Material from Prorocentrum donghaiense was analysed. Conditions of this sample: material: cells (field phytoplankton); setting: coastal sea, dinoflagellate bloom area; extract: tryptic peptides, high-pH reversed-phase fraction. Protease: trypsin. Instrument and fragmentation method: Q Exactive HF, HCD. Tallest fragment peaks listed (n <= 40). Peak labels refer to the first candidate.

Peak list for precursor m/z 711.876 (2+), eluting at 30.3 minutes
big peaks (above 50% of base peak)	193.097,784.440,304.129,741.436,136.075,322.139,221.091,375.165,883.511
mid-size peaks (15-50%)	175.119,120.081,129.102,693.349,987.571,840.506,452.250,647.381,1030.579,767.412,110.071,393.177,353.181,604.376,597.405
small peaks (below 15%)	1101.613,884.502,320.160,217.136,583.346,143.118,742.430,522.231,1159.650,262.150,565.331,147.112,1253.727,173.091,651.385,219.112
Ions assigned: imm. H (110.071), imm. F (120.081), imm. Y (136.075), int TA (173.091), y1 (175.119), a2 (193.097), int AF (219.112), b2 (221.091), y2 (262.150), b3-H2O (304.129), int TAF (320.160), b3 (322.139), b4-H2O (375.165), b4 (393.177), b5-H2O (522.231), y5 (647.381), y6-NH3 (767.412), y6 (784.440), y7 (883.511), y8 (1030.579), y9 (1101.613)
Candidate: GYTAFVHTK[Carbamyl]LSR
Confidence: fairly high, 85%
Mods: carbamylation on K9 | Molecular formula: C64H99N19O18 | Matched intensity: 66% | Bond coverage: 8 of 11 | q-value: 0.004 | Order taken from the database: G1-Y2, T8-L10